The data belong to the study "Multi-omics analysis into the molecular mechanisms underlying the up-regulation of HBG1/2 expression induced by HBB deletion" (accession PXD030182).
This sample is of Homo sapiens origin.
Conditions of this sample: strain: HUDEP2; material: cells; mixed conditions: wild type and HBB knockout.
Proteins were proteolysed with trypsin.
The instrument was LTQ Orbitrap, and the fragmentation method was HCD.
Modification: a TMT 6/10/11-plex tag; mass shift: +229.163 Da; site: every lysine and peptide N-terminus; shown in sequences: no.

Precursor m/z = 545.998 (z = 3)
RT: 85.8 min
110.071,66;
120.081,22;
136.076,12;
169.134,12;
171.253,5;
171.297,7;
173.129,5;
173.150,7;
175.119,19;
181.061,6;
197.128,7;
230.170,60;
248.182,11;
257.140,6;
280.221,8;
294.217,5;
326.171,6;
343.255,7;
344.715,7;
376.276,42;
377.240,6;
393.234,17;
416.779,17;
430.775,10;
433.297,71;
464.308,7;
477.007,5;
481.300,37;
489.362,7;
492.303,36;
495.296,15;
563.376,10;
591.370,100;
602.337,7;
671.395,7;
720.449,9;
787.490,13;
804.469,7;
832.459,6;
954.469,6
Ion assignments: {"376.276": "y1+", "433.297": "y2+", "720.449": "y5+", "393.234": "b1+", "492.303": "b2+", "591.370": "b3+", "787.490": "b5+", "832.459": "y6-NH3+", "464.308": "a2+", "563.376": "a3+", "169.134": "internal-VP-CO", "197.128": "internal-VP", "326.171": "internal-PVE", "136.076": "immonium Y", "230.170": "tag ion"}
Top hit: YVVPVESSLGK [99%]
Mods: only the fixed ones | Monoisotopic mass: 1634.9649 Da | Explained intensity: 57% | Cleavages seen: 7 of 10 | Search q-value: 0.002 | Protein: Apoptotic protease-activating factor 1 (APAF1, O14727) | Organism: Homo sapiens | Neutral mass: 1634.972 Da | Stretches of unproven order: P4-V5, S7-L9